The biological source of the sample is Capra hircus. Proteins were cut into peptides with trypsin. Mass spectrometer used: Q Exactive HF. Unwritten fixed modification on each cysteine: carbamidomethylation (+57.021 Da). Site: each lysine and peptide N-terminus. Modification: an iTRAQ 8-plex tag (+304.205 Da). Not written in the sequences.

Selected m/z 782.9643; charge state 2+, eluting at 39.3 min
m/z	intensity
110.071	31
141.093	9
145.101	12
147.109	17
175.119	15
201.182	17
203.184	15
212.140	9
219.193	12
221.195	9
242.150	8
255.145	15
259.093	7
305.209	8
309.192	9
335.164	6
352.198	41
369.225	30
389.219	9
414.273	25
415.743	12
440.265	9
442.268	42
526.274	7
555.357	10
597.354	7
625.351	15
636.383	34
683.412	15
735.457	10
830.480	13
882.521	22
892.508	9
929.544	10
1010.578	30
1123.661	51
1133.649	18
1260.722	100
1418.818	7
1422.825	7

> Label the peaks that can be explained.
110.07	H immonium
175.12	y1+
242.15	internal LQ
255.15	y2-NH3+
352.20	y3-NH3+
369.23	y3+
389.22	internal LQF
414.27	a1+
440.27	y4+
442.27	b1+
555.36	b2+
636.38	y6+
683.41	b3+
735.46	y7+
830.48	b4+
882.52	y8+
929.54	b5+
1010.58	y9+
1123.66	y10+

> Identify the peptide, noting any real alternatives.
HLQFVPVAPPR (very strong)

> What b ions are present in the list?
b1, b2, b3, b4 and b5.

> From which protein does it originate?
Dystroglycan 1 (DAG1, A0A452ESY5), residues 715 to 725; number of other genes with the same peptide: 2.

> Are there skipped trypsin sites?
Count: 0.

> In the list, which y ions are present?
y1, y3, y4, y6, y7, y8, y9 and y10.